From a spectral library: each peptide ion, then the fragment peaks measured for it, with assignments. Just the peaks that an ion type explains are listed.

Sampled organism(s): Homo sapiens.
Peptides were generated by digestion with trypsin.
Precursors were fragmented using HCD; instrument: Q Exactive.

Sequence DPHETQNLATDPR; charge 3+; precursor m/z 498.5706
(101.0713 | 3) = Imm-Q
(102.0553 | 1) = Imm-E
(110.0715 | 8) = Imm-H
(112.0872 | 2) = Imm-R-NH3
(158.0923 | 3) = y1-NH3+
(175.1189 | 22) = y1+
(185.0920 | 1) = a2+
(207.1240 | 1) = int(PH-CO)
(235.1188 | 12) = int(PH)
(239.1137 | 1) = int(HE-CO)
(249.0983 | 2) = int(HE-H2O)
(254.1610 | 3) = y2-H2O+
(255.1451 | 8) = y2-NH3+
(267.1086 | 7) = int(HE)
(272.1714 | 100) = y2+
(281.6158 | 1) = b5-H2O++
(332.1349 | 5) = b3-H2O+
(350.1456 | 4) = b3+
(364.1614 | 4) = int(PHE)
(368.1563 | 2) = int(HET)
(465.2086 | 2) = int(PHET)
(479.1870 | 2) = b4+
(488.2469 | 2) = y4+
(496.2144 | 2) = int(HETQ)
(559.2831 | 5) = y5+
(562.2250 | 1) = b5-H2O+
(580.2356 | 2) = b5+
(593.2694 | 2) = int(PHETQ)
(690.2837 | 3) = b6-H2O+
(707.3107 | 4) = int(PHETQN)
(708.2973 | 3) = b6+
(822.3376 | 3) = b7+
Match confidence: 0.99

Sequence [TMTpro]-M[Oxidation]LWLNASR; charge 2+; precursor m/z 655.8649
(112.0874 | 12) = Imm-R-NH3
(158.0925 | 19) = y1-NH3+
(159.0918 | 28) = Imm-W
(175.1192 | 54) = y1+
(245.1248 | 13) = y2-NH3+
(262.1509 | 8) = y2+
(305.2144 | 20) = cleaved tag
(430.2051 | 15) = y4-NH3+
(447.2325 | 8) = y4+
(452.2522 | 10) = b1+
(501.3359 | 17) = b2-CH4SO+
(560.3179 | 9) = y5+
(565.3336 | 11) = b2+
(623.8659 | 100) = parent-CH4SO++
(687.4146 | 16) = b3-CH4SO+
(729.3674 | 12) = y6-NH3+
(746.3948 | 11) = y6+
(751.4147 | 9) = b3+
(800.4988 | 12) = b4-CH4SO+
(859.4810 | 23) = y7+
Match confidence: 0.99